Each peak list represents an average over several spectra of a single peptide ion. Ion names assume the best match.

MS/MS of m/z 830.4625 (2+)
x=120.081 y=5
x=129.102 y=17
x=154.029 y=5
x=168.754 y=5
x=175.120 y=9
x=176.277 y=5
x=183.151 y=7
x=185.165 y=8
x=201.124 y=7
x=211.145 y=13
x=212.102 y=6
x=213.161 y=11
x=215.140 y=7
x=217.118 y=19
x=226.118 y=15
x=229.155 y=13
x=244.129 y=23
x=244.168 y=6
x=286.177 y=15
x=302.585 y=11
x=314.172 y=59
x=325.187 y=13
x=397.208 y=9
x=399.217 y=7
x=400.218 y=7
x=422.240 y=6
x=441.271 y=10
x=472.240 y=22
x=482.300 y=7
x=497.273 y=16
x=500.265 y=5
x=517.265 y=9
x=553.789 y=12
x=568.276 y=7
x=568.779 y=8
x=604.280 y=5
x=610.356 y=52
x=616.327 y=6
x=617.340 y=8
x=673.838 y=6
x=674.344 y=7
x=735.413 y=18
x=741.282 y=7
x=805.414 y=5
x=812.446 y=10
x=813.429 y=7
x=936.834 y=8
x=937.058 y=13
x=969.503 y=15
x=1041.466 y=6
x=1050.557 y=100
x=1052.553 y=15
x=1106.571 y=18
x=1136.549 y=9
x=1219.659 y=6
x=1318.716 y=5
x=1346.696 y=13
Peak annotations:
ion	m/z
y1 +R	175.120
y3 +HS	399.217
y4 +T	500.265
y8	969.503
y9 +H	1106.571
y9²⁺	553.789
y10 +I	1219.659
y11 +V	1318.716
b2 +VI	213.161
b4 +EV	441.271
a2	185.165
Putative peptide: VIEVIHNELITHSR (0.90)
Chemical formula: C73H122N22O22

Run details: This one is from Escherichia coli. Peptide fragmentation: HCD.